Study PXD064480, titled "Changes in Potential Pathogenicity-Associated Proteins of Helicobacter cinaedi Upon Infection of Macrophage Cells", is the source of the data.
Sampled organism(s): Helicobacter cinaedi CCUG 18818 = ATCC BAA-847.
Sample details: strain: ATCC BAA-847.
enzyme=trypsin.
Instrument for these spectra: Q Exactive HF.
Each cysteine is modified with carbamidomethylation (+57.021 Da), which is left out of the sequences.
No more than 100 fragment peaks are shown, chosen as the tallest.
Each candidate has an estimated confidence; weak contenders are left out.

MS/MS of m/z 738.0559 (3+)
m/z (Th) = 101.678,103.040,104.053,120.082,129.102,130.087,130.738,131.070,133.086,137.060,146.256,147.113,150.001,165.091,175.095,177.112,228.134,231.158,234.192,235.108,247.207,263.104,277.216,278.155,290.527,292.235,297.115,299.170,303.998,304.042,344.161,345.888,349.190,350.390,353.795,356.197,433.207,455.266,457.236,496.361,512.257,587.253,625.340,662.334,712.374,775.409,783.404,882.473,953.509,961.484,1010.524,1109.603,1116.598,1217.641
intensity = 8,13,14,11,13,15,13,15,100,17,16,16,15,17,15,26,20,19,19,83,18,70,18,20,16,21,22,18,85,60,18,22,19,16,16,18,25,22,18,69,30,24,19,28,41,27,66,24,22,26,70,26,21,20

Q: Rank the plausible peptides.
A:
  DFLGMALGGVAAVGAVASLYAMK - almost certain

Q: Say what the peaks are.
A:
104.053	imm. M
120.082	imm. F
129.102	y1-H2O
130.087	y1-NH3
147.113	y1
228.134	LGG internal
235.108	a2
263.104	b2
278.155	y2
299.170	ALGG internal
349.190	y3
433.207	b4
512.257	y4
625.340	y5
712.374	y6
783.404	y7
882.473	y8
953.509	y9
961.484	b10
1010.524	y10
1109.603	y11